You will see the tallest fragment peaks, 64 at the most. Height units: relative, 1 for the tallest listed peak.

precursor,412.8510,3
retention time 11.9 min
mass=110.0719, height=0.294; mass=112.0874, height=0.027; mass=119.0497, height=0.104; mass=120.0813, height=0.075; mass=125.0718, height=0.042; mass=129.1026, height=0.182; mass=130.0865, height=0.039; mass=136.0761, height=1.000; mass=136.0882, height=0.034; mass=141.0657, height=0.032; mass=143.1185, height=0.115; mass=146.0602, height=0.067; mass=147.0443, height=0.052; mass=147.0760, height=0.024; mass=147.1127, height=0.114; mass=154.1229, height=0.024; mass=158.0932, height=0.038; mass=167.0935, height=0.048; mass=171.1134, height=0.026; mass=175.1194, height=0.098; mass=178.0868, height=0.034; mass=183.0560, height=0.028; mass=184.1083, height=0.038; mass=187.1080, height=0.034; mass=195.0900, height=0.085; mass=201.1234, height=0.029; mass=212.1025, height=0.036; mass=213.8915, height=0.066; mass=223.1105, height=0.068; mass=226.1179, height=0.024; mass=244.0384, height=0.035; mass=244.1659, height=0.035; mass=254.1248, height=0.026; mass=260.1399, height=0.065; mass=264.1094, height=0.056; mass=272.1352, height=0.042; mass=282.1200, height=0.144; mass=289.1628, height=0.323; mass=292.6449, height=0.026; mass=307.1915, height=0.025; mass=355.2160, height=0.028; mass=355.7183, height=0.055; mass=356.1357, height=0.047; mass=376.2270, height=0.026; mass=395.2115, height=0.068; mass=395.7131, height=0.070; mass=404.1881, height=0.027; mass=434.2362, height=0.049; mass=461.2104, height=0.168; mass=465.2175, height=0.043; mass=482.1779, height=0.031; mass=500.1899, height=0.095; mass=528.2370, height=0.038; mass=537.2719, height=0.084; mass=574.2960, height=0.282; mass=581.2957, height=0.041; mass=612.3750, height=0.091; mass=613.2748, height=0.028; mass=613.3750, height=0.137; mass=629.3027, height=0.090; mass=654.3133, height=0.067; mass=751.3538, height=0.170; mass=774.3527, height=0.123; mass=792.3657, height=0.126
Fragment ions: 136.0761: Imm-Y; 289.1628: y2; 110.0719: Imm-H; 574.2960: y5; 461.2104: y4; 282.1200: int(SGH); 792.3657: y6; 774.3527: y6-H2O; 143.1185: int(LG-CO); 175.1194: y1; 500.1899: int(SGHW[Dioxidation]); 195.0900: int(GH); 223.1105: a2; 264.1094: int(SGH-H2O); 167.0935: int(GH-CO); 356.1357: int(HW[Dioxidation]); 465.2175: y7^2; 272.1352: y2-NH3; 528.2370: y9-H2O^2; 158.0932: y1-NH3; 112.0874: Imm-R-NH3; 404.1881: y3; 171.1134: int(LG)
Peptide matches:
1. YSGHW[Dioxidation]LGDNR | probable
Modified residues: dioxidation on W5 | Elemental formula: C53H73N17O18 | Precursor error: -0.6 ppm | Bonds covered: 7 of 9 | Taxon: Danio rerio | Precursor neutral mass: 1235.531 Da | Order not fixed by the main ion series: Y1-G3

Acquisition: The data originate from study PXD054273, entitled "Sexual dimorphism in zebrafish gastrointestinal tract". The sample derives from Danio rerio. Proteins were digested with trypsin. The fragmentation method was HCD, and the measurements were made on Q Exactive HF.